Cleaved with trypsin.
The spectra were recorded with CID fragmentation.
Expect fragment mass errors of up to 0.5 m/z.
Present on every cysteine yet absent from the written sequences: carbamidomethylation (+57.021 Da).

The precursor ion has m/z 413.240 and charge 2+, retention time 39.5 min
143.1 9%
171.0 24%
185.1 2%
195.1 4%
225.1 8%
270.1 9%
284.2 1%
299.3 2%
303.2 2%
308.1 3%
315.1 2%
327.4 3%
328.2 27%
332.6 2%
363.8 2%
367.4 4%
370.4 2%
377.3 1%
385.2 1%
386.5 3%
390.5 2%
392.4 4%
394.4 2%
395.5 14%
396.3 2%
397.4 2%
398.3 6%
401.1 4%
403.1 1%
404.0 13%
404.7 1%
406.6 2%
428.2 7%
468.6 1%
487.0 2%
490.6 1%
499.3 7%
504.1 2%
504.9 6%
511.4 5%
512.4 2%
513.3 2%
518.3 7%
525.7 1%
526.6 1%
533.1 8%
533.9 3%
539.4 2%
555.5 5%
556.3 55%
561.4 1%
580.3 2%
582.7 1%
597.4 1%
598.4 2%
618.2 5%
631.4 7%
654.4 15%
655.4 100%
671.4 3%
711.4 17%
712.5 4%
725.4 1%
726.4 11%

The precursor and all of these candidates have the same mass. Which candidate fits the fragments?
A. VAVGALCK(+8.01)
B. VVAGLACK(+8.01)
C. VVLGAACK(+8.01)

It's A: VAVGALCK(+8.01).

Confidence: high
Fragment matches:
y2: 315.1
y3: 428.2
y4: 499.3
y5: 556.3
y6: 655.4
y6 2+: 328.2
y7: 726.4
b2: 171.0
b3: 270.1
b5: 398.3
b6: 511.4
b7: 671.4
a2: 143.1
b6 iso1: 512.4